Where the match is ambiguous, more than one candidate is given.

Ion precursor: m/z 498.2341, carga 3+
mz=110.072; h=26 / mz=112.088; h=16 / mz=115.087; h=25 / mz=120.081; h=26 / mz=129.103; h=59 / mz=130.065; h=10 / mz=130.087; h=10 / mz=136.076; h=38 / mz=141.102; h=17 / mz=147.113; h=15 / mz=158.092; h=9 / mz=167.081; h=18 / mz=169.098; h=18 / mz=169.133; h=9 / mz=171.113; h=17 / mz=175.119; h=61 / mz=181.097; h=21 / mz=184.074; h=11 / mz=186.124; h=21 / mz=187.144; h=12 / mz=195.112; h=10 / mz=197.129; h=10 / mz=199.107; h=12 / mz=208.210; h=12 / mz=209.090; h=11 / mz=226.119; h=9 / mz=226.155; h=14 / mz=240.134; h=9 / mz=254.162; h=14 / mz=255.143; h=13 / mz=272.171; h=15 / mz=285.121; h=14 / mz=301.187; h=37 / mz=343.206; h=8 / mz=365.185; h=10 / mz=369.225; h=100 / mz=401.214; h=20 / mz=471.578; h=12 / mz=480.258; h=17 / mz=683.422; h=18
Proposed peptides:
  LTRS(ph)PEGRDPER (prob. 50%)
  LT(ph)RSPEGRDPER (prob. 35%)
Positional isomers that this scan does not fully resolve.
Source protein: Triacylglycerol lipase (NCU06693, Q1K744); Organism: Neurospora crassa
Ion assignments (best match): immonium R-NH3 at 112.088, y(1)-NH3+ at 158.092, y(1)+ at 175.119, b(3)++ at 186.124, a(2)+ at 187.144, b(2)-H2O+ at 197.129, y(6)++ at 365.185, y(3)+ at 401.214

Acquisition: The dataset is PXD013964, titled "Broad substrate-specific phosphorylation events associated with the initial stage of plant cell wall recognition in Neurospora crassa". The sample originates from Neurospora crassa. Enzymatic digestion was performed using trypsin. Acquisition was done on Q Exactive.